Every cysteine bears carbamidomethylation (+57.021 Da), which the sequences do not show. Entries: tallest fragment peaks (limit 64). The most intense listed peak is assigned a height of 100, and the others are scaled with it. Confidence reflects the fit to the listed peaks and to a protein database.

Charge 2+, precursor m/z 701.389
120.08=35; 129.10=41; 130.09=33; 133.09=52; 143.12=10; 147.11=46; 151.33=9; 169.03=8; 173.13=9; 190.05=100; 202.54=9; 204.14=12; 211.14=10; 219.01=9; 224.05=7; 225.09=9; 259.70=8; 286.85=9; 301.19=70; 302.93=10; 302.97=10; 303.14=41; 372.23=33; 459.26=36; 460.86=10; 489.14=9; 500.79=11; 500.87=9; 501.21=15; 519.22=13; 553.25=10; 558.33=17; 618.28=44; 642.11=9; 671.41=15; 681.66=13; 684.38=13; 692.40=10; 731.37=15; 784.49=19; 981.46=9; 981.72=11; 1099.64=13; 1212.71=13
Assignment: (+42.01)-M(+15.99)LSEVLLVSAPGK
P(correct): 99%
Runners-up: none
Monoisotopic mass: 1400.7585 Da
Intensity explained: 64%
Bond coverage: 11 of 12
Protein match: Mevalonate kinase (MVK, Q03426)
Protein positions: 1-13
Species: Homo sapiens
Observed mass: 1400.763 Da
Order not shown by the fragments: S3-E4
Explained peaks: y1 147.11; y2 204.14; y3 301.19; y4 372.23; y5 459.26; y6 558.33; y7 671.41; y8 784.49; y11 1099.64; y12 1212.71; b1 190.05; b2 303.14; b4 519.22; b5 618.28; b6 731.37; y1-H2O 129.10; y1-NH3 130.09; b4-H2O 501.21

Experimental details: The specimen is from Homo sapiens. Recorded for this sample: method: Q Exactive, LC-MS/MS. The digesting enzyme was trypsin. Fragment ions were generated by HCD.